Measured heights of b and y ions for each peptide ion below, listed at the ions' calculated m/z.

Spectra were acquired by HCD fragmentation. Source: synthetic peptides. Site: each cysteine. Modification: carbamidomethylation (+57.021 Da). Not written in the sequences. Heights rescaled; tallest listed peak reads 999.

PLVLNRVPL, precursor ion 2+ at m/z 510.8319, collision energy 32
[132.102, 50] (y1)
[211.144, 529] (b2)
[229.155, 250] (y2)
[310.213, 150] (b3)
[328.223, 10] (y3)
[347.224, 110] (b6++)
[396.758, 50] (b7++)
[423.297, 10] (b4)
[484.324, 30] (y4)
[598.367, 230] (y5)
[693.441, 130] (b6)
[711.451, 609] (y6)
[792.509, 140] (b7)
[810.520, 999] (y7)
[923.604, 380] (y8)

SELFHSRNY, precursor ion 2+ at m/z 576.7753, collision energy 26
[182.081, 20] (y1)
[217.082, 649] (b2)
[296.124, 50] (y2)
[330.166, 539] (b3)
[338.662, 300] (y5++)
[412.196, 340] (y6++)
[429.217, 60] (b7++)
[452.225, 100] (y3)
[468.738, 689] (y7++)
[477.234, 90] (b4)
[486.238, 240] (b8++)
[533.259, 110] (y8++)
[539.257, 629] (y4)
[614.293, 180] (b5)
[676.316, 999] (y5)
[701.325, 50] (b6)
[823.385, 719] (y6)
[857.426, 70] (b7)
[936.469, 300] (y7)
[971.469, 20] (b8)

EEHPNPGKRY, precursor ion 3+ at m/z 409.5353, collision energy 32
[310.679, 410] (y5++)
[338.182, 90] (y2)
[367.701, 40] (y6++)
[396.151, 110] (b3)
[416.227, 280] (y7++)
[466.277, 230] (y3)
[484.757, 80] (y8++)
[523.299, 569] (y4)
[607.247, 70] (b5)
[620.352, 999] (y5)
[734.394, 140] (y6)
[831.447, 230] (y7)

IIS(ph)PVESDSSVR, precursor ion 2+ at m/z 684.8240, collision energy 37
[175.119, 190] (y1)
[227.175, 110] (b2)
[274.187, 40] (y2)
[361.219, 50] (y3)
[394.174, 80] (b3)
[448.251, 430] (y4)
[488.241, 80] (y9++)
[563.278, 120] (y5)
[590.295, 20] (b5)
[650.310, 450] (y6)
[779.353, 999] (y7)
[878.421, 380] (y8)
[975.474, 539] (y9)
[1142.473, 20] (y10)

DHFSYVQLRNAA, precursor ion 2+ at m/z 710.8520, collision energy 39
[253.093, 999] (b2)
[400.162, 190] (b3)
[431.236, 40] (y4)
[487.194, 30] (b4)
[544.320, 50] (y5)
[672.379, 70] (y6)
[749.325, 10] (b6)
[771.447, 100] (y7)
[934.510, 90] (y8)
[1021.543, 300] (y9)
[1168.611, 220] (y10)

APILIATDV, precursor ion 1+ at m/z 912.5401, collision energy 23
[282.181, 110] (b3)
[334.161, 30] (y3)
[395.265, 569] (b4)
[405.198, 30] (y4)
[508.349, 999] (b5)
[518.282, 140] (y5)
[579.386, 779] (b6)
[631.366, 150] (y6)
[680.434, 350] (b7)
[795.461, 619] (b8)
[841.503, 20] (y8)

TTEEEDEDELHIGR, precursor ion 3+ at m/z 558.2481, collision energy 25
[175.119, 80] (y1)
[203.103, 350] (b2)
[232.140, 100] (y2)
[241.645, 20] (y4++)
[298.187, 20] (y5++)
[332.145, 30] (b3)
[345.224, 70] (y3)
[362.709, 20] (y6++)
[420.222, 50] (y7++)
[461.188, 30] (b4)
[482.283, 100] (y4)
[484.743, 70] (y8++)
[542.257, 210] (y9++)
[595.367, 50] (y5)
[606.778, 260] (y10++)
[671.299, 460] (y11++)
[724.410, 30] (y6)
[735.821, 999] (y12++)
[786.345, 120] (y13++)
[839.437, 40] (y7)
[968.480, 20] (y8)
[1083.506, 30] (y9)
[1212.549, 20] (y10)

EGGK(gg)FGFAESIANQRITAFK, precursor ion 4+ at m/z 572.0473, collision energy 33
[147.113, 210] (y1)
[183.113, 10] (y3++)
[187.071, 20] (b2)
[294.181, 200] (y2)
[365.218, 80] (y3)
[432.259, 20] (y7++)
[466.266, 70] (y4)
[486.231, 20] (b4)
[489.280, 130] (y8++)
[524.799, 569] (y9++)
[579.350, 20] (y5)
[581.341, 270] (y10++)
[624.857, 999] (y11++)
[633.299, 30] (b5)
[681.365, 60] (y17+++)
[689.378, 699] (y12++)
[724.896, 569] (y13++)
[735.451, 40] (y6)
[798.431, 60] (y14++)
[826.941, 70] (y15++)
[837.389, 50] (b7)
[863.510, 40] (y7)
[900.476, 50] (y16++)
[908.426, 30] (b8)
[977.553, 100] (y8)
[1048.590, 190] (y9)
[1161.674, 20] (y10)
[1248.706, 30] (y11)

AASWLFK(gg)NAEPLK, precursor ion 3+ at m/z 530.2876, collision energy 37
[143.081, 410] (b2)
[147.113, 360] (y1)
[230.114, 70] (b3)
[260.197, 130] (y2)
[357.250, 999] (y3)
[457.259, 30] (y7++)
[486.292, 130] (y4)
[530.793, 160] (y8++)
[671.372, 480] (y6)
[913.510, 310] (y7)
[1060.579, 410] (y8)
[1173.663, 200] (y9)

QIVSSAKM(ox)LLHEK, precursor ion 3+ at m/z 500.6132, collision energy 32
[147.113, 300] (y1)
[207.111, 20] (y3++)
[242.150, 290] (b2)
[276.155, 200] (y2)
[393.713, 30] (y6++)
[413.214, 330] (y3)
[457.760, 100] (y7++)
[493.279, 180] (y8++)
[526.298, 190] (y4)
[536.795, 260] (y9++)
[580.311, 999] (y10++)
[629.845, 599] (y11++)
[639.382, 170] (y5)
[677.363, 70] (b12++)
[686.387, 30] (y12++)
[786.418, 230] (y6)
[914.513, 40] (y7)
[985.550, 30] (y8)